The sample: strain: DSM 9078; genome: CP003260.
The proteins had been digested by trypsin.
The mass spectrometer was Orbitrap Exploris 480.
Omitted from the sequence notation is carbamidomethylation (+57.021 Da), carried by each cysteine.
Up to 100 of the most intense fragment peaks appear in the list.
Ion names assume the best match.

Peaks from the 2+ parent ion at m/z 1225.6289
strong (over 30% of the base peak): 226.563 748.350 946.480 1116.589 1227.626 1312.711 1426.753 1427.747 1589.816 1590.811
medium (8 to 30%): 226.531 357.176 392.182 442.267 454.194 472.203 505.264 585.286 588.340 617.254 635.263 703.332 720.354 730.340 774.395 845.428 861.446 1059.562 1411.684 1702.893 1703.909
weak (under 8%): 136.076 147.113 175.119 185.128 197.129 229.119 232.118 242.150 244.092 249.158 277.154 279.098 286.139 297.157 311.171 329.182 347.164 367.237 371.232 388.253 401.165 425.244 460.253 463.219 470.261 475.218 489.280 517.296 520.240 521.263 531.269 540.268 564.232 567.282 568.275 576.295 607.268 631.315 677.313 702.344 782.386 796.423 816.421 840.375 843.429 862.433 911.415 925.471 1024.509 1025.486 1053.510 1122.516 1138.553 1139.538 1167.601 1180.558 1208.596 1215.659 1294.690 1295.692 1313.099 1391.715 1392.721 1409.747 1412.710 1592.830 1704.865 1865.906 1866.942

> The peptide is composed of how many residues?
Residue count: 23.

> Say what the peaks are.
1312.711 → y13
1590.811 → y15 13C
1116.589 → y11
1589.816 → y15
1427.747 → y14 13C
1426.753 → y14
748.350 → b7
946.480 → y9
357.176 → b4
774.395 → y7
392.182 → int. IDY
845.428 → y8
588.340 → y5
1703.909 → y16 13C
585.286 → b6
1059.562 → y10
505.264 → int. IDYI
720.354 → a7
1702.893 → y16
730.340 → b7-H2O
442.267 → a5
185.128 → b2
388.253 → y3
1215.659 → y12
401.165 → int. GDID
279.098 → int. DY
1295.692 → y13-NH3
277.154 → int. YI
567.282 → b6-H2O
249.158 → int. YI-CO
470.261 → b5
229.119 → int. DI
242.150 → b3
329.182 → a4
517.296 → y4
136.076 → imm Y
1294.690 → y13-H2O
1138.553 → b10
1024.509 → b9
244.092 → int. AGD
843.429 → b8-H2O
197.129 → int. PV
147.113 → y1
367.237 → int. PVGL
311.171 → int. NPV
371.232 → y3-NH3
286.139 → int. GDI

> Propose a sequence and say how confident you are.
IAGDIDYIYNPVGLTAGEAEQLK (prob. 0.99)

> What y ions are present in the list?
y1, y3, y4, y5, y7, y8, y9, y10, y11, y12, y13, y14, y15 and y16.